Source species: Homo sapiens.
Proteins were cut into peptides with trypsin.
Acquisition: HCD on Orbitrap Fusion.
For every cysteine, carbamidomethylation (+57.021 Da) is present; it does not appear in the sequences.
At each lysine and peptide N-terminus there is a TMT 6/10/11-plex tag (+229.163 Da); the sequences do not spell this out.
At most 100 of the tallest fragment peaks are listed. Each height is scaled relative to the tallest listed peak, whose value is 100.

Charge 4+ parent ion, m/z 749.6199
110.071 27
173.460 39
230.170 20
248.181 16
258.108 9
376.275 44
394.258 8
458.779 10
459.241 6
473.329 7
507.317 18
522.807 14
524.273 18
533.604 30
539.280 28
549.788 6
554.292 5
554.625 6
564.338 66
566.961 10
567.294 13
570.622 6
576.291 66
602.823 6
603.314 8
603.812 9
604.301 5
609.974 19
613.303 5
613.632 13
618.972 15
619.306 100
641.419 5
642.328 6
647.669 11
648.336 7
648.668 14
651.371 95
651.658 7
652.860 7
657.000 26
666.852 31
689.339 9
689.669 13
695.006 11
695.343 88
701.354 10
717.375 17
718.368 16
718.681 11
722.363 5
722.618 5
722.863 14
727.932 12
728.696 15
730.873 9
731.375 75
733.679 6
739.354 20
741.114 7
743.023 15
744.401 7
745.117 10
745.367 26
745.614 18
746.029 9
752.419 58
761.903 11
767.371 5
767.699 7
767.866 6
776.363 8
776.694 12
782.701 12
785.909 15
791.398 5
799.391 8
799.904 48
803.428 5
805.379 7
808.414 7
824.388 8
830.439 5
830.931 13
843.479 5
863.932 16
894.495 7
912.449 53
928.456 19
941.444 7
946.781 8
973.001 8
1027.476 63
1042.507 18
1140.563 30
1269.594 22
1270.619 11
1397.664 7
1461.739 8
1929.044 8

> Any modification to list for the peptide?
None.

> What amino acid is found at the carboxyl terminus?
Lysine (K)

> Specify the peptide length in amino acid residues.
19 residues in total.

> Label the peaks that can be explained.
y1 +K (376.275), y2 +M (507.317), y3 +G (564.338), y4 +S (651.371), y5 +T (752.419), y6 +C (912.449), y7 +D (1027.476), y8 +L (1140.563), y9 +E (1269.594), y10 +Q (1397.664), y11 2+ +H (767.866), b3 2+ +KAE (394.258), b4 2+ +E (458.779), b5 2+ +Q (522.807), b6 2+ +C (602.823), b7 2+ +Q (666.852), b8 +E (1461.739), b8 2+ (731.375), b9 2+ +H (799.904), b9 3+ (533.604), b10 2+ +Q (863.932), b10 3+ (576.291), b11 2+ +E (928.456), b11 3+ (619.306), b12 3+ +L (657.000), b13 2+ +D (1042.507), b13 3+ (695.343), b8-H2O 2+ (722.363), b8-NH3 2+ (722.863), b9-NH3 2+ (791.398), parent-H2O 4+ (745.117), parent-NH3 4+ (745.367), int. EQ (258.108), H immonium (110.071), cleaved tag (230.170), parent-NH3 4+ isotope (745.614)

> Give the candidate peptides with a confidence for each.
KAEEQCQEHQELDCTSGMK
Probability correct: 99%

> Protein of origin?
A-kinase anchor protein 4 (AKAP4, Q5JQC9), residues 672 to 690.

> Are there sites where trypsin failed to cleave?
1 found, after K1.

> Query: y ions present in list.
y1, y2, y3, y4, y5, y6, y7, y8, y9, y10 and y11.

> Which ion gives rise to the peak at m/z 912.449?
The signal at m/z 912.449 corresponds to y6, namely the last 6 residues (CTSGMK), charge 1+.